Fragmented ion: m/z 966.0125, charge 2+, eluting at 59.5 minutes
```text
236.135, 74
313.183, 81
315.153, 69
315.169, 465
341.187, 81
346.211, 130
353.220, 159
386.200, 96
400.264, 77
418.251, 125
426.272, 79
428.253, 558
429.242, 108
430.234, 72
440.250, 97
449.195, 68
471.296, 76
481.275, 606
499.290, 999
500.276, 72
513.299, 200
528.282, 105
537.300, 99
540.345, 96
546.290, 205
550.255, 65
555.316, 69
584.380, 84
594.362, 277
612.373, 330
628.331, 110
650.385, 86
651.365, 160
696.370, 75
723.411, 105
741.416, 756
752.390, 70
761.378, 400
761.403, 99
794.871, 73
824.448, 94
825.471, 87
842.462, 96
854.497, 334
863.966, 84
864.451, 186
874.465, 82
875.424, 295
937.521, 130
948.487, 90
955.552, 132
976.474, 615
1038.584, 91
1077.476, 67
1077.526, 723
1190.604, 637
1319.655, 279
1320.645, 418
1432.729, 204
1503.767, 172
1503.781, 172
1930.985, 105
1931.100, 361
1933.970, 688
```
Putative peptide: SVQLAIEITTNSQEAQAK
Probability: 0.99
Formula: C81H139N23O31
Monoisotopic mass: 1930.0007 Da
Bonds covered: 11 of 17
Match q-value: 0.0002
Assignments:
```text
236.135, 74 "unassigned"
313.183, 81 "unassigned"
315.153, 69 "unassigned"
315.169, 465 "b3"
341.187, 81 "unassigned"
346.211, 130 "y3"
353.220, 159 "unassigned"
386.200, 96 "unassigned"
400.264, 77 "unassigned"
418.251, 125 "unassigned"
426.272, 79 "internal QLAI"
428.253, 558 "b4"
429.242, 108 "unassigned"
430.234, 72 "internal ITTN"
440.250, 97 "unassigned"
449.195, 68 "unassigned"
471.296, 76 "a5"
481.275, 606 "b5-H2O"
499.290, 999 "b5"
500.276, 72 "unassigned"
513.299, 200 "unassigned"
528.282, 105 "y5-H2O"
537.300, 99 "unassigned"
540.345, 96 "unassigned"
546.290, 205 "y5"
550.255, 65 "unassigned"
555.316, 69 "unassigned"
584.380, 84 "a6"
594.362, 277 "b6-H2O"
612.373, 330 "b6"
628.331, 110 "unassigned"
650.385, 86 "unassigned"
651.365, 160 "unassigned"
696.370, 75 "unassigned"
723.411, 105 "b7-H2O"
741.416, 756 "b7"
752.390, 70 "y14^2+"
761.378, 400 "y7"
761.403, 99 "unassigned"
794.871, 73 "unassigned"
824.448, 94 "unassigned"
825.471, 87 "unassigned"
842.462, 96 "unassigned"
854.497, 334 "b8"
863.966, 84 "y16-H2O^2+"
864.451, 186 "y16-NH3^2+"
874.465, 82 "unassigned"
875.424, 295 "y8"
937.521, 130 "unassigned"
948.487, 90 "unassigned"
955.552, 132 "b9"
976.474, 615 "y9"
1038.584, 91 "b10-H2O"
1077.476, 67 "unassigned"
1077.526, 723 "y10"
1190.604, 637 "y11"
1319.655, 279 "y12"
1320.645, 418 "unassigned"
1432.729, 204 "y13"
1503.767, 172 "y14"
1503.781, 172 "unassigned"
1930.985, 105 "unassigned"
1931.100, 361 "unassigned"
1933.970, 688 "unassigned"
```

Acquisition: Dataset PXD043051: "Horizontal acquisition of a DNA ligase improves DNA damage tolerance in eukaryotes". Sample source (organism): Adineta vaga. Recorded for this sample: material: whole animal soluble protein extract. Proteolytic enzyme: trypsin. The measurements were made on timsTOF Pro.